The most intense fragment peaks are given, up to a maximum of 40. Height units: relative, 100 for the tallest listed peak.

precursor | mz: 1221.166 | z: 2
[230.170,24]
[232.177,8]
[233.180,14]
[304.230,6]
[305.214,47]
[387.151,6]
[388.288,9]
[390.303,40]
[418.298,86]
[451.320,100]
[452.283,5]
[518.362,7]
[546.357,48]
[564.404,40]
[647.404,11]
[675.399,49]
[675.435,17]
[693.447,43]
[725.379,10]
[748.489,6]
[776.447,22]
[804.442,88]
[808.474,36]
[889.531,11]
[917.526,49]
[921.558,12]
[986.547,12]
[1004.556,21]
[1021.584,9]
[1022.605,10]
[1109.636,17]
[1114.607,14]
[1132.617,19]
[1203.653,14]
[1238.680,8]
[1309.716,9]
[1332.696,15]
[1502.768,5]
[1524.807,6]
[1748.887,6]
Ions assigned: 451.320 is y1+, 564.404 is y2+, 693.447 is y3+, 808.474 is y4+, 921.558 is y5+, 1022.605 is y6+, 1109.636 is y7+, 1238.680 is y8+, 1309.716 is y9+, 1524.807 is y11+, 418.298 is b1+, 546.357 is b2+, 675.399 is b3+, 804.442 is b4+, 917.526 is b5+, 1004.556 is b6+, 1132.617 is b7+, 1203.653 is b8+, 1332.696 is b9+, 1748.887 is b13+, 675.435 is y3-H2O+, 986.547 is b6-H2O+, 1114.607 is b7-H2O+, 1502.768 is b11-H2O+, 390.303 is a1+, 518.362 is a2+, 647.404 is a3+, 776.447 is a4+, 889.531 is a5+, 387.151 is internal-QEE, 305.214 is intact tag
Candidates, best first:
- [TMTpro]-LQEELSQAESTIDELK[TMTpro] (confidence 0.99)
Mods: a TMTpro tag on the N-terminus and a TMTpro tag on K16
Explained intensity: 91%
Bonds covered: 15 of 15
Precursor neutral mass: 2440.317 Da
Residues the ladder does not order: none

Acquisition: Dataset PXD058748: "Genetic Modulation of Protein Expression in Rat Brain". Species: Rattus norvegicus. Recorded for this sample: material: whole brain. Proteins were digested with trypsin. Fragmentation was carried out by HCD, with Orbitrap Fusion as the instrument.